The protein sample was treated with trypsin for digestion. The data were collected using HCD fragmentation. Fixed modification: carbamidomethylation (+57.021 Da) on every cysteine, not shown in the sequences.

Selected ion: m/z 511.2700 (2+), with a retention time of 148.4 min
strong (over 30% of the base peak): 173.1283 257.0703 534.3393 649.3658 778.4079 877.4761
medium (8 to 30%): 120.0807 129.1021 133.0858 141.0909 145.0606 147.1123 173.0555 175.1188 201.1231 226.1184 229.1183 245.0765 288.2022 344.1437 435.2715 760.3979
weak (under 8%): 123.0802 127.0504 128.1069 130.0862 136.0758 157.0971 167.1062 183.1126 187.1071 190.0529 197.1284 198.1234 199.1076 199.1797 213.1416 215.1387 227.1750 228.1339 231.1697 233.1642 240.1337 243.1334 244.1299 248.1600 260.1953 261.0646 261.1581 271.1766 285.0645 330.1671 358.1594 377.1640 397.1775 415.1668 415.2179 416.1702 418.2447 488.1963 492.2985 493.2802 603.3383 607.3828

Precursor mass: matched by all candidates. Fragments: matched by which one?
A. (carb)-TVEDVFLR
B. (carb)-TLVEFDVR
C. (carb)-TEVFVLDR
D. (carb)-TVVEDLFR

A, (carb)-TVEDVFLR.

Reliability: 0.90
Peak identities: [(778.41, "y6"), (649.37, "y5"), (534.34, "y4"), (877.48, "y7"), (175.12, "y1"), (201.12, "internal VE-CO"), (435.27, "y3"), (120.08, "Imm-F"), (226.12, "b2-H2O"), (288.20, "y2"), (145.06, "b1"), (760.40, "y6-H2O"), (344.14, "internal VED"), (245.08, "internal ED"), (229.12, "internal VE"), (271.18, "y2-NH3"), (418.24, "y3-NH3"), (233.16, "internal FL-CO"), (261.16, "internal FL"), (244.13, "b2"), (488.20, "b4")]